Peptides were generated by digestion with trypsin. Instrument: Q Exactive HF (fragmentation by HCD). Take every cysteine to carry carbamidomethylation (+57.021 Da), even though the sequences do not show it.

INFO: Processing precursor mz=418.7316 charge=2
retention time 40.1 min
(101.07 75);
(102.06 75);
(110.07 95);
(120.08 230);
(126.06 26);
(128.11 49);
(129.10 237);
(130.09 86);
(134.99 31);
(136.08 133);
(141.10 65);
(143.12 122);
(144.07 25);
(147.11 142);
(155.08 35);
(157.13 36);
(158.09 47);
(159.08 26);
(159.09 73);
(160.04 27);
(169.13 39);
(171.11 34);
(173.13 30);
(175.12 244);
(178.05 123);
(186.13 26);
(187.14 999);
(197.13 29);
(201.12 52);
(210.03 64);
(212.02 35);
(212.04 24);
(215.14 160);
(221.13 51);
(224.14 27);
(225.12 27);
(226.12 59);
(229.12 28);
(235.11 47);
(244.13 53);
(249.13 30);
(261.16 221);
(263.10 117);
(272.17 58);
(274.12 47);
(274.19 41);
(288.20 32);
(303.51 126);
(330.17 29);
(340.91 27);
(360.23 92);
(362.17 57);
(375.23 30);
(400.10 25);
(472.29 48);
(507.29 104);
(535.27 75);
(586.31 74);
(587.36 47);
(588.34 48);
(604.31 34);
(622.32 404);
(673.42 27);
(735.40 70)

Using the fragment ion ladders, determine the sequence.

Since the precursor at m/z 418.7316 has charge 2+, its neutral mass is 835.449 Da.

The y ions, taken from the C-terminus, build up from water plus a proton (19.018):
y1 147.11: +128.09 = K
y2 261.16: +114.05 = N
y3 360.23: +99.07 = V
y4 507.29: +147.06 = F
y5 622.32: +115.03 = D
y6 735.40: +113.08 = L/I
Step from the last y ion to MH+: 101.06 = T

Here is the b series, read from the N-terminus and starting from a proton (1.007):
b2 215.14: +214.13 = tentatively L/I + T, order unknown
b3 330.17: +115.03 = D

The peptide assignment is TLDFVNK, for which the calculated mass is 835.444 Da. The ladders do not distinguish L from I.

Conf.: 99%
What each peak is: 120.08: imm. F | 129.10: y_1-H2O | 130.09: y_1-NH3 | 147.11: y_1 | 187.14: a_2 | 197.13: b_2-H2O | 201.12: internal LD-CO | 215.14: b_2 | 229.12: internal LD | 235.11: internal DF-CO | 244.13: y_2-NH3 | 261.16: y_2 | 263.10: internal DF | 330.17: b_3 | 360.23: y_3 | 362.17: internal DFV | 507.29: y_4 | 604.31: y_5-H2O | 622.32: y_5 | 735.40: y_6